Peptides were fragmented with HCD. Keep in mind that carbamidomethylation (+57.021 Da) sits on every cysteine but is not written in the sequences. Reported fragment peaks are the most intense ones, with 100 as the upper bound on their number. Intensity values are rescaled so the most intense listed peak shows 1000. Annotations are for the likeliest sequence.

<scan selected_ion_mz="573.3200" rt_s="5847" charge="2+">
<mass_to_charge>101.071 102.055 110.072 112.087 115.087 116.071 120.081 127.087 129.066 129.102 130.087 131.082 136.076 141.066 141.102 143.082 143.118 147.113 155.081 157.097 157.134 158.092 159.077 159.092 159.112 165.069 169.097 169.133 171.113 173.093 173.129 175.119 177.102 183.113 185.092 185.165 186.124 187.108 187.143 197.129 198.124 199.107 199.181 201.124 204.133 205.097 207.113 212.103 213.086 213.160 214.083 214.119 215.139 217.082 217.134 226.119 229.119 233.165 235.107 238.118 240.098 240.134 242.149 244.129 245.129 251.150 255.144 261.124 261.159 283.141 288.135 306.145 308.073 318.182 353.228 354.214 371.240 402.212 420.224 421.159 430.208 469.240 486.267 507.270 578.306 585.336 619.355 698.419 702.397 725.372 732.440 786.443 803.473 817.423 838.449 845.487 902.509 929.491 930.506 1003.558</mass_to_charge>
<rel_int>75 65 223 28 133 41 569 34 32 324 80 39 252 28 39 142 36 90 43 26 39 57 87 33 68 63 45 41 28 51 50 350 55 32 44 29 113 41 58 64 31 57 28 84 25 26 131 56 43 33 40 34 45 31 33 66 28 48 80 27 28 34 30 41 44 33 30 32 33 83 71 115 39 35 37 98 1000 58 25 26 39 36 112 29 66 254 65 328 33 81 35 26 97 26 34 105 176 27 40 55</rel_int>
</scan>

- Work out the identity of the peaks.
  112.087 R-17 immonium
115.087 a2
120.081 F immonium
131.082 int(TG-28)
141.066 int(TG-18)
143.082 b2
155.081 int(AT-18)
158.092 y1-17
159.077 int(TG)
169.133 int(PV-28)
173.093 int(AT)
175.119 y1
177.102 int(GF-28)
185.092 int(DP-28)
185.165 int(LV-28)
197.129 int(PV)
205.097 int(GF)
213.086 int(DP)
213.160 int(LV)
226.119 b3-18
233.165 int(FL-28)
244.129 b3
261.159 int(FL)
283.141 b4-18
288.135 int(TGF-18)
306.145 int(TGF)
318.182 int(GFL)
353.228 y3-18
354.214 y3-17
371.240 y3
430.208 b5-18
469.240 y4-17
486.267 y4
585.336 y5
698.419 y6
845.487 y7
902.509 y8
1003.558 y9

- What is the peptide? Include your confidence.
  AATGFLVDPVR
Est. probability: 0.99
Next best: none found

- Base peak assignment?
  At m/z 371.240: y3, corresponding to the last 3 residues (PVR), charge 1+.

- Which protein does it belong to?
  Plectin (PLEC, Q15149), residues 3530 to 3540.